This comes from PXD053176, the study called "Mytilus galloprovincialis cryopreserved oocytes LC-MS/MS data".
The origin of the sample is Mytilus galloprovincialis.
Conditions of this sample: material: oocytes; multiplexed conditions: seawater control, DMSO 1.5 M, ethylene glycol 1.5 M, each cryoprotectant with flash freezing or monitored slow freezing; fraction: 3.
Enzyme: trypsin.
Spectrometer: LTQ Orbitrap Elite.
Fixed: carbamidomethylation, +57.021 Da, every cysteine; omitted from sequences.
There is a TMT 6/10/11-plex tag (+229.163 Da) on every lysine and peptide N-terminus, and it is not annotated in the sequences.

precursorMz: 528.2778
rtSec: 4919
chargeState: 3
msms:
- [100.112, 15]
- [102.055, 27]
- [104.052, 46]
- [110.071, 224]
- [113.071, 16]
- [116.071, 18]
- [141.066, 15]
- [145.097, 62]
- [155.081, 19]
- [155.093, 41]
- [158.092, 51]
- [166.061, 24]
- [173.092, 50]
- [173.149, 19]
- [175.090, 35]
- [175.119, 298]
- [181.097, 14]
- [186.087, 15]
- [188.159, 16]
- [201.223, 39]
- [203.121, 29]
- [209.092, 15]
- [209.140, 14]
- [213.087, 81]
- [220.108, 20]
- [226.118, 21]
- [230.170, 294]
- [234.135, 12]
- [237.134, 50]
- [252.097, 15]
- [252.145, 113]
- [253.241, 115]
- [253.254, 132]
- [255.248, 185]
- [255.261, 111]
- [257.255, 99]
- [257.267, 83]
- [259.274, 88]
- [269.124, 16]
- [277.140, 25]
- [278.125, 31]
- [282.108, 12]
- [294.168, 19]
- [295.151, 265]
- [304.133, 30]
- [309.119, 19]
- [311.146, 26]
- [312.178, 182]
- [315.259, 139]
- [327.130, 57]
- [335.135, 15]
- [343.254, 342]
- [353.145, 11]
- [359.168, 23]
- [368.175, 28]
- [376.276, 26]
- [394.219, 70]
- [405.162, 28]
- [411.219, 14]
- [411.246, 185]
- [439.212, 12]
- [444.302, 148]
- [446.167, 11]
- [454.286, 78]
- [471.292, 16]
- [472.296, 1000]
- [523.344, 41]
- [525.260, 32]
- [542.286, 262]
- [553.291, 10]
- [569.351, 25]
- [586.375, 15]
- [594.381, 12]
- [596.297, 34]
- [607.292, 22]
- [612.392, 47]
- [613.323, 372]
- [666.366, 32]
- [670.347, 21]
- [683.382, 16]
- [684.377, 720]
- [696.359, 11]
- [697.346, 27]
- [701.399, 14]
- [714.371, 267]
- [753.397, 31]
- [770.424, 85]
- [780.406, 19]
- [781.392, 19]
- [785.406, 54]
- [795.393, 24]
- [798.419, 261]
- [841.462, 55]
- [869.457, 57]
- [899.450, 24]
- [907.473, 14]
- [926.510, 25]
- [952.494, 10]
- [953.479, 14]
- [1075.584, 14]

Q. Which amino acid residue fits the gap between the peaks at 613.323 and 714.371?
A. The step is 101.048; threonine (T) has residue mass 101.048 and matches it.

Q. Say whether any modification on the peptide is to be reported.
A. No, none to report.

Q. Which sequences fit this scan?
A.
- LEPDNATAMVHR (confidence 99%)

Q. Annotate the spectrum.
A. y1 +R = 175.119, y2 +H = 312.178, y3 +V = 411.246, y4 +M = 542.286, y5 +A = 613.323, y6 +T = 714.371, y7 +A = 785.406, y8 +N = 899.450, b1 +L = 343.254, b2 +E = 472.296, b3 +P = 569.351, b4 +D = 684.377, b5 +N = 798.419, b6 +A = 869.457, y1-NH3 = 158.092, y2-H2O = 294.168, y2-NH3 = 295.151, y3-NH3 = 394.219, y4-NH3 = 525.260, y5-NH3 = 596.297, y6-H2O = 696.359, y6-NH3 = 697.346, b2-H2O = 454.286, b4-H2O = 666.366, b5-H2O = 780.406, b5-NH3 = 781.392, b7-H2O = 952.494, b7-NH3 = 953.479, a1 = 315.259, a2 = 444.302, a5 = 770.424, a6 = 841.462, internal AT-CO = 145.097, internal AT-H2O = 155.081, internal AT = 173.092, internal NA = 186.087, internal VH-CO = 209.140, internal PD = 213.087, internal VH = 237.134, internal TAM = 304.133, internal PDN = 327.130, internal MVH = 368.175, internal AMVH = 439.212, immonium E = 102.055, immonium M = 104.052, immonium H = 110.071, tag ion = 230.170

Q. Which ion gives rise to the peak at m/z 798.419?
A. It is b5 at m/z 798.419: the first 5 residues (LEPDN), charge 1+.

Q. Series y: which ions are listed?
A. y1, y2, y3, y4, y5, y6, y7 and y8.

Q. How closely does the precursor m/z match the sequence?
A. The mass error is -1.3 ppm, as the calculated m/z is 528.2785.

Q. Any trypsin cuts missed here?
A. It has none.